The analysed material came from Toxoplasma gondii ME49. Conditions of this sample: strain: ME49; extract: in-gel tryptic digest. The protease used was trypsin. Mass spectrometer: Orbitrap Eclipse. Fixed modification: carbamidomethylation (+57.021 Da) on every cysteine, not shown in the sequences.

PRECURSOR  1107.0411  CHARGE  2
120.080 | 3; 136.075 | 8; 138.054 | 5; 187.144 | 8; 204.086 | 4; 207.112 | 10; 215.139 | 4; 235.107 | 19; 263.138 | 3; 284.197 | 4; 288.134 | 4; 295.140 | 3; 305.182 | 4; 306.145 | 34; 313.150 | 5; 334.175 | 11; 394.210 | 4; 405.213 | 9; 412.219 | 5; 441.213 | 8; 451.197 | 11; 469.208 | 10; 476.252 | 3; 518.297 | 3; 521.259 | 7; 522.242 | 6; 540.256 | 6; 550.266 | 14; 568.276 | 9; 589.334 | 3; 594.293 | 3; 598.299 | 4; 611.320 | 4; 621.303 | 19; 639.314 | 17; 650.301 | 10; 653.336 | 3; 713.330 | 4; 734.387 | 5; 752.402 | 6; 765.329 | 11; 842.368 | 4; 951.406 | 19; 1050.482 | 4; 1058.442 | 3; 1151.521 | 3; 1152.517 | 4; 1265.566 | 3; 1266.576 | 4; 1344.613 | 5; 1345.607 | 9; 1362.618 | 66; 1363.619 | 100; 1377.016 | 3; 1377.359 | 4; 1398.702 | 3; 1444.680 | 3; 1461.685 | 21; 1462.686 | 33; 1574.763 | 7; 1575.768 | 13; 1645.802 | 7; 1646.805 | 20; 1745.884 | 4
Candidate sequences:
- SFAYVAIVPNTVWDESETGK (0.99)
Chemical formula: C101H149N23O33
Calculated mass: 2212.0688 Da
Error: -0.5 ppm
Explained intensity: 82%
Bonds covered: 15 of 19
Source protein: Mitochondrial association factor 1 form a1 (MAF1a1, S8GJB7)
Organism: Toxoplasma gondii
Precursor neutral mass: 2212.068 Da
Order not fixed by the main ion series: S1-F2, S16-E17, T18-K20
Annotation:
y12 isotope	1363.62
y12	1362.62
b3	306.15
y13 isotope	1462.69
y13	1461.69
y8	951.41
b2	235.11
b6-H2O	621.30
b6	639.31
b5-H2O	550.27
y7	765.33
b4-H2O	451.20
int AYV	334.18
y6	650.30
a2	207.11
b4	469.21
b5	568.28
int AYVA	405.21
a4	441.21
imm. Y	136.08
y5	521.26
y15	1645.80
y14	1574.76
b7	752.40
int PNT	313.15
y12-H2O	1344.61
b7-H2O	734.39
int VPNT	412.22
y10 isotope	1152.52
y9	1050.48
int PNTVWD	713.33
int VAI	284.20
y11 isotope	1266.58
int PNTVW	598.30
a6	611.32
b3-H2O	288.13
y3	305.18
int PNT-H2O	295.14
y10	1151.52
int YV	263.14
imm. F	120.08
y11	1265.57